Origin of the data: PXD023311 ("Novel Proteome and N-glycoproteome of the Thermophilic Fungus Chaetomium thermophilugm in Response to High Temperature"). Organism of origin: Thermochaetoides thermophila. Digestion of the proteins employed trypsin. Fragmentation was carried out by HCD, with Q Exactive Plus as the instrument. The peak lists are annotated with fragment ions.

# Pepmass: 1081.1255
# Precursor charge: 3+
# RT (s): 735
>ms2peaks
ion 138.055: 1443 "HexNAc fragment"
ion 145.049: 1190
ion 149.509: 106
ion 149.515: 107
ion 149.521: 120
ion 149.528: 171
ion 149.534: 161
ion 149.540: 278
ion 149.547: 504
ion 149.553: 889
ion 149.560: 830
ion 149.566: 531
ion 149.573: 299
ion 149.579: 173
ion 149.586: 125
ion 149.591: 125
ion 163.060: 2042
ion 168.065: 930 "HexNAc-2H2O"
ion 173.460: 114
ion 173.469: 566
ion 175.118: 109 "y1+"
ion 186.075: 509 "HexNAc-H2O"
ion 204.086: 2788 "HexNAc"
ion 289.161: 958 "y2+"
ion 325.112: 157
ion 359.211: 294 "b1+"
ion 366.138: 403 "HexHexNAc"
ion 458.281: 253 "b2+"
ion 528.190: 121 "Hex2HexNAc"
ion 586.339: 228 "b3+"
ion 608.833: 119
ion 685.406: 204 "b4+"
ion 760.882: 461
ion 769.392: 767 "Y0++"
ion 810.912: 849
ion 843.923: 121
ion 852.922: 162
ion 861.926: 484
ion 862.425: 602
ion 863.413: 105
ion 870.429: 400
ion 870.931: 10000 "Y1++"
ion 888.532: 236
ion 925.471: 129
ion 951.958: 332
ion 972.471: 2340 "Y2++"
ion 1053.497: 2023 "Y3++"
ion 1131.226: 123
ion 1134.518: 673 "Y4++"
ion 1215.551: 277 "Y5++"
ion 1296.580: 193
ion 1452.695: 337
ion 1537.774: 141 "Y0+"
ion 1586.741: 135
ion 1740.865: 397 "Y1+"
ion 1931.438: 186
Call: [+229.1629]-EVQVAN[+1702.5813]YTDNR picked at isotope +1 - 0.90
Matched intensity: 65% | Taxon: Chaetomium thermophilum | Precursor neutral mass: 3240.355 Da (M+1 peak)